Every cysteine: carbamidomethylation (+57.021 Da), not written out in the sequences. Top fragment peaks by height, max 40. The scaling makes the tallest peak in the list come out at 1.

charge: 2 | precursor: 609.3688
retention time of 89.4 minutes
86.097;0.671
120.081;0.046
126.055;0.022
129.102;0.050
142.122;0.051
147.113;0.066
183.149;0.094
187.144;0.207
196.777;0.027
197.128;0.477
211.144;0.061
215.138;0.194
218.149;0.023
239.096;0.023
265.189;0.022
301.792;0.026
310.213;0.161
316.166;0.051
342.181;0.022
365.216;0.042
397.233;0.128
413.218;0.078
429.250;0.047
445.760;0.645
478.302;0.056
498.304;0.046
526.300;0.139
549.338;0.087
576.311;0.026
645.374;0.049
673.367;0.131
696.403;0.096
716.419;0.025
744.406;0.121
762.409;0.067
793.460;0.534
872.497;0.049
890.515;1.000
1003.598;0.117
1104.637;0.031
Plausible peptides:
* ITLPPFALFAK, 99%
PTMs: none; Formula: C62H96N12O13; Calculated monoisotopic mass: 1216.7220 Da; Share of listed intensity explained: 90%; Backbone bonds with an ion: 10 of 10; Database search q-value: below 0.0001; Protein match: Post-SET domain-containing protein (SMACR_00007, A0A8S8ZET3); Position in protein: 34-44; Species: Sordaria macrospora; Observed mass: 1216.723 Da; Order taken from the database: none
Ions assigned:
86.097;0.671 <L/I immonium>
120.081;0.046 <F immonium>
126.055;0.022 <?>
129.102;0.050 <y1-H2O>
142.122;0.051 <?>
147.113;0.066 <y1>
183.149;0.094 <LP-CO internal>
187.144;0.207 <a2>
196.777;0.027 <?>
197.128;0.477 <b2-H2O>
211.144;0.061 <LP internal>
215.138;0.194 <b2>
218.149;0.023 <y2>
239.096;0.023 <?>
265.189;0.022 <?>
301.792;0.026 <?>
310.213;0.161 <b3-H2O>
316.166;0.051 <PFA internal>
342.181;0.022 <PPF internal>
365.216;0.042 <y3>
397.233;0.128 <y7^2>
413.218;0.078 <PPFA internal>
429.250;0.047 <PFAL internal>
445.760;0.645 <y8^2>
478.302;0.056 <y4>
498.304;0.046 <?>
526.300;0.139 <PPFAL internal>
549.338;0.087 <y5>
576.311;0.026 <?>
645.374;0.049 <?>
673.367;0.131 <PPFALF internal>
696.403;0.096 <y6>
716.419;0.025 <?>
744.406;0.121 <?>
762.409;0.067 <?>
793.460;0.534 <y7>
872.497;0.049 <?>
890.515;1.000 <y8>
1003.598;0.117 <y9>
1104.637;0.031 <y10>

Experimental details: organism=Sordaria macrospora. Conditions of this sample: strain: R19027 (wild type); genotype: wild type; genome: PRJNA391581; material: mycelium; time: 7 days; medium: BMM liquid medium; method: trypsin digestion, pH 8. Cleavage enzyme: trypsin.